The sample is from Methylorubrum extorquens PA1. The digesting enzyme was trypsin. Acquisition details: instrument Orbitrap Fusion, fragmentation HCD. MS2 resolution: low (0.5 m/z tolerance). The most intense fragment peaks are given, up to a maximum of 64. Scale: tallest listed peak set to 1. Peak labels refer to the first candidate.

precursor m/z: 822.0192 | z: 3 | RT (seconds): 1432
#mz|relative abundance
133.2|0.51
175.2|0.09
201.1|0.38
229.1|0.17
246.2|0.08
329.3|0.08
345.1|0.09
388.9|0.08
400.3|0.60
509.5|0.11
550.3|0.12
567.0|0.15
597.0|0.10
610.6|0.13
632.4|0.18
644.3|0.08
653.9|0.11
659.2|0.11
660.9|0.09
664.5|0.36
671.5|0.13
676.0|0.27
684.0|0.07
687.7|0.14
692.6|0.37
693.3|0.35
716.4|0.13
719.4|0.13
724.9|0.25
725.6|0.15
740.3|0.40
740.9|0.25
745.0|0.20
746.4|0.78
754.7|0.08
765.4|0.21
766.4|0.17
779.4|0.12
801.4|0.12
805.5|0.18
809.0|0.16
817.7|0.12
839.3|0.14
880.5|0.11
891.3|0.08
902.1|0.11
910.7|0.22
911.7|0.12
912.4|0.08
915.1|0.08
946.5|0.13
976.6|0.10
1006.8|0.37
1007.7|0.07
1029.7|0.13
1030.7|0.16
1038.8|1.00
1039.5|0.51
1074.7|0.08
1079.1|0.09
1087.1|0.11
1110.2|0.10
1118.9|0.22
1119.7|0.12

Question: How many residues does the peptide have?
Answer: Residue count: 21.

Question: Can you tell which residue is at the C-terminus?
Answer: Residue: arginine (R).

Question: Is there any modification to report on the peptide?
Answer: Yes. To report: carbamidomethylation on C3 and oxidation on M7.

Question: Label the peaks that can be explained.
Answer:
- 175.2: y1
- 400.3: y3
- 765.4: y6
- 880.5: y7
- 509.5: y8²⁺
- 1074.7: y9
- 659.2: y11²⁺
- 809.0: y13²⁺
- 946.5: y16²⁺
- 1038.8: y18²⁺
- 692.6: y18³⁺
- 1118.9: y19²⁺
- 746.4: y19³⁺
- 229.1: b2
- 388.9: b3
- 644.3: b6
- 201.1: a2

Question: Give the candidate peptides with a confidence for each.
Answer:
1. DIC(cam)PSAM(ox)GYHNQGHDSYDPKR - 0.99

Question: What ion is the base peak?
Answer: m/z 1038.8 = y18²⁺; the last 18 residues (PSAMGYHNQGHDSYDPKR), charge 2+.

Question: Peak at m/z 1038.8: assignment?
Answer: The ion y18²⁺ accounts for m/z 1038.8: the last 18 residues (PSAMGYHNQGHDSYDPKR), charge 2+.

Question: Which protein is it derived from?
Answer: Methanol dehydrogenase, alpha subunit (mxaF, A0A1P8QPB7), residues 411 to 431 (not unique: other genes encoding it, 1).

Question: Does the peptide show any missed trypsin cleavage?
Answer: Missed after K20; count 1.